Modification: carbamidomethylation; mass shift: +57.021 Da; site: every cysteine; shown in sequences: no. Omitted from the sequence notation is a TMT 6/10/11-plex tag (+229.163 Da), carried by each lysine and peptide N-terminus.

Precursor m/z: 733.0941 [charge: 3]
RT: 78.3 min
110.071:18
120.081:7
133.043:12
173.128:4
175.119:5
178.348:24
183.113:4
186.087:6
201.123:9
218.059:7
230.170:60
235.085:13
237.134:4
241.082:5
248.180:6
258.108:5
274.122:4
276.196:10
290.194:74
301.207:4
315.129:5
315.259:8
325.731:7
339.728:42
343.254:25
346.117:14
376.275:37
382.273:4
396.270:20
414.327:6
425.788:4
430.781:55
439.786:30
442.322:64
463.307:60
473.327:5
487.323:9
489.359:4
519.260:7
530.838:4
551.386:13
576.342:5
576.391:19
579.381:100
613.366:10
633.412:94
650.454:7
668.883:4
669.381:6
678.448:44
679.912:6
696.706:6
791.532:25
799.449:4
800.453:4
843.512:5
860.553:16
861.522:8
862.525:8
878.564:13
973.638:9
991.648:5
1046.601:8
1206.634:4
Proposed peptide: LVHVLSLCGQEVGLSK
Posterior probability: 99%
Elemental formula: C92[13C]8H171N23[15N]2O27S | Calculated mass: 2196.2706 Da | Precursor mass error: -4.6 ppm | Explained intensity: 87% | Observed mass: 2196.260 Da
Ions assigned:
| m/z | ion |
|---|---|
| 579.381 | b3 |
| 633.412 | y4 |
| 290.194 | b3(2+) |
| 442.322 | b2 |
| 463.307 | y2 |
| 230.170 | cleaved tag |
| 430.781 | b6-H2O(2+) |
| 678.448 | b4 |
| 339.728 | b4(2+) |
| 376.275 | y1 |
| 439.786 | b6(2+) |
| 791.532 | b5 |
| 343.254 | b1 |
| 396.270 | b5(2+) |
| 576.391 | y3 |
| 110.071 | imm(H) |
| 860.553 | b6-H2O |
| 346.117 | int CGQ |
| 551.386 | a3 |
| 878.564 | b6 |
| 133.043 | imm(C(cam)) |
| 973.638 | b7-H2O |
| 487.323 | b7-H2O(2+) |
| 201.123 | int LS |
| 1046.601 | y8 |
| 862.525 | y6+i |
| 861.522 | y6 |
| 315.259 | a1 |
| 650.454 | a4 |
| 218.059 | int CG |
| 669.381 | b10(2+)+i |
| 414.327 | a2 |
| 186.087 | int GQ |
| 991.648 | b7 |
| 843.512 | y6-H2O |
| 258.108 | int QE |
| 315.129 | int GQE |
| 576.342 | b8(2+) |
| 1206.634 | y9 |
| 668.883 | b10(2+) |
| 274.122 | int LC |
| 237.134 | int VH |
| 173.128 | int LS-CO |
| 183.113 | int LS-H2O |

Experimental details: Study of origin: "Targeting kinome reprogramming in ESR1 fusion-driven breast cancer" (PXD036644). Species in the dataset: Homo sapiens and Mus musculus. Experimental condition: material: patient-derived xenograft tumor; clinical group: ER-positive breast cancer; fraction: 05. Cleaved with trypsin. Fragmentation: HCD; instrument: LTQ Orbitrap.